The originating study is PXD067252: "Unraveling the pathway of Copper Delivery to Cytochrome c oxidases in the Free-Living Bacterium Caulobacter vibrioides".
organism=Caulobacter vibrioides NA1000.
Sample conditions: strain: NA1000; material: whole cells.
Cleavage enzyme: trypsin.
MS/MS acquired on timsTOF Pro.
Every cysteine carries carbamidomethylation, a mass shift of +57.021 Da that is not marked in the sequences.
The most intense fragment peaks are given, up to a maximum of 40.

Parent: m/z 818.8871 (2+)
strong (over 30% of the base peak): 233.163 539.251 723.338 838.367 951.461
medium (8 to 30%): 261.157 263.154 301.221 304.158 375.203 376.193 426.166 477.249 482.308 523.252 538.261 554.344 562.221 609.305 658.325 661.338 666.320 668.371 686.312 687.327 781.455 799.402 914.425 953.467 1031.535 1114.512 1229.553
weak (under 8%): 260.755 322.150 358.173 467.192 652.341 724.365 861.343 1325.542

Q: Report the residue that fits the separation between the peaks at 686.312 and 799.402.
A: The match is leucine or isoleucine (L/I): gap 113.090, residue mass 113.084.

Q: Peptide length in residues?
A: The peptide has 14 residues.

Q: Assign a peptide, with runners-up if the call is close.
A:
1) FLFDYIDGGAYAER	0.99

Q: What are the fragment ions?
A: {"a2": 233.163, "b2": 261.157, "y2": 304.158, "y3-NH3": 358.173, "y3": 375.203, "internal FDY": 426.166, "b4": 523.252, "y4": 538.261, "internal LFDY": 539.251, "y5": 609.305, "a5": 658.325, "y6": 666.320, "b5": 686.312, "y7": 723.338, "b6": 799.402, "y8": 838.367, "b7": 914.425, "y9": 951.461, "y10": 1114.512, "y11": 1229.553}

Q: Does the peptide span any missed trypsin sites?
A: Zero missed sites.